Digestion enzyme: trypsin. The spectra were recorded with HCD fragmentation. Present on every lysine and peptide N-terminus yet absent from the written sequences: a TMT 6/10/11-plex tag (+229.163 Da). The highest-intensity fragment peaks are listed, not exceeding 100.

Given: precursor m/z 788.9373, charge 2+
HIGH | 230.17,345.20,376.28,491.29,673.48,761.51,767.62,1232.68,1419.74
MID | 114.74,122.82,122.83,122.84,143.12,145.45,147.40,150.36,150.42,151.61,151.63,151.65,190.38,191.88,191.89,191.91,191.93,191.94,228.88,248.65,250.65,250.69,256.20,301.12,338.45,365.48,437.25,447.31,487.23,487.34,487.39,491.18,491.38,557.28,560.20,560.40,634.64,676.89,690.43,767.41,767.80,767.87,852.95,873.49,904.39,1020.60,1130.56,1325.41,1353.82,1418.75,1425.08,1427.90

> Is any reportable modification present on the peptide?
The answer is no.

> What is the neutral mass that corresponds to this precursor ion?
1575.860 Da, which is the difference m/z − 1.00728 multiplied by 2.

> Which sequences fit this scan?
#1 DPDMTDILAK - firm

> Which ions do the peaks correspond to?
cleaved tag at 230.17, b1 at 345.20, y1 at 376.28, y2 at 447.31, b3 at 557.28, PDMTD internal at 560.20, y3 at 560.40, y4 at 673.48, b6 at 904.39, y7 at 1020.60, b8 at 1130.56, y9 at 1232.68